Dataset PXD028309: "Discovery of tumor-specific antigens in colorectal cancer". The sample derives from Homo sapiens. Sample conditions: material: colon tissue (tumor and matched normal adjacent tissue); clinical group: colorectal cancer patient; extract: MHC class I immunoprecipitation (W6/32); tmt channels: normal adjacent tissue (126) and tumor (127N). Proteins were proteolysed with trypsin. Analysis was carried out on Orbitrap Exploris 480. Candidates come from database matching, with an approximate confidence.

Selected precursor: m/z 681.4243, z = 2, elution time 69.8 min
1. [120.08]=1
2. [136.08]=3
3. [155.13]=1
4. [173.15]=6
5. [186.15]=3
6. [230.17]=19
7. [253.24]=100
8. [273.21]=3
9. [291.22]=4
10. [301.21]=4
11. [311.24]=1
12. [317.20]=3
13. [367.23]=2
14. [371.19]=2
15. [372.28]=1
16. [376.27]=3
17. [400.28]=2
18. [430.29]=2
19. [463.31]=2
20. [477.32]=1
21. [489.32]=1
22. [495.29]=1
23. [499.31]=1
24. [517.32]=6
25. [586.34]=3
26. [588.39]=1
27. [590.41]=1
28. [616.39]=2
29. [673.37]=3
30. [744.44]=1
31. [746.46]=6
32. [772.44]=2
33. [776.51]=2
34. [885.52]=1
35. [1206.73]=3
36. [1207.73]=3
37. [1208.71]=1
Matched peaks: 230.17 intact tag, 273.21 a1, 301.21 b1, 372.28 a2, 376.27 y1, 400.28 b2, 477.32 y2, 586.34 b4, 590.41 y3, 673.37 b5, 744.44 a6, 772.44 b6, 776.51 y5, 885.52 b7
Peptide: (+229.16)-AVADSVLTK(+229.16), probability 0.90
Modifications: a TMT 6/10/11-plex tag on the N-terminus and a TMT 6/10/11-plex tag on K9 | Chemical formula: C55[13C]8H110N12[15N]2O18 | Calculated monoisotopic mass: 1360.8332 Da | Precursor error: +0.7 ppm | Share of listed intensity explained: 23% | Protein's organism: Homo sapiens